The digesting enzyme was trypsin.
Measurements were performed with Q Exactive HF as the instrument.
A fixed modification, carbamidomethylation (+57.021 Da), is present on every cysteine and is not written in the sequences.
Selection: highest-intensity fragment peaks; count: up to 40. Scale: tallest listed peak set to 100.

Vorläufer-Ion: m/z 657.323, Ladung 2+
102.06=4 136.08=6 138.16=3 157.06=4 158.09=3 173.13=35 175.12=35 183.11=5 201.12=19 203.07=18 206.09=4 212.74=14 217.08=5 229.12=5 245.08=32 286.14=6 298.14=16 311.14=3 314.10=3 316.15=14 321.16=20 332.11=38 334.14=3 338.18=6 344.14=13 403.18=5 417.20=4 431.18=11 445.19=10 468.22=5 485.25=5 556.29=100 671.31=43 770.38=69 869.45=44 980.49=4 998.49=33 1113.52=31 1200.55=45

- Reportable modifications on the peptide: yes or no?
  None.

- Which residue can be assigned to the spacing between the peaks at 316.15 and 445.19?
  The step is 129.04; glutamate (E) has residue mass 129.04 and matches it.

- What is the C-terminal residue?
  Arginine [R].

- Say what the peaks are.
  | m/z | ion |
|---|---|
| 175.12 | y1+ +R |
| 338.18 | y2+ +Y |
| 485.25 | y3+ +F |
| 556.29 | y4+ +A |
| 671.31 | y5+ +D |
| 770.38 | y6+ +V |
| 869.45 | y7+ +V |
| 998.49 | y8+ +E |
| 1113.52 | y9+ +D |
| 1200.55 | y10+ +S |
| 201.12 | b2+ +IS |
| 316.15 | b3+ +D |
| 445.19 | b4+ +E |
| 158.09 | y1-NH3+ |
| 321.16 | y2-NH3+ |
| 468.22 | y3-NH3+ |
| 980.49 | y8-H2O+ |
| 183.11 | b2-H2O+ |
| 298.14 | b3-H2O+ |
| 173.13 | a2+ |
| 417.20 | a4+ |
| 203.07 | int(SD) |
| 217.08 | int(DE-CO) |
| 229.12 | int(EV) |
| 245.08 | int(DE) |
| 286.14 | int(VDA) |
| 314.10 | int(SDE-H2O) |
| 332.11 | int(SDE) |
| 334.14 | int(DAF) |
| 344.14 | int(DEV) |
| 431.18 | int(SDEV) |
| 102.06 | immonium E |
| 136.08 | immonium Y |

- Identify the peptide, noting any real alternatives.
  {"ISDEVVDAFYR": "99%"}

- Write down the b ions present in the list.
  b2, b3 and b4.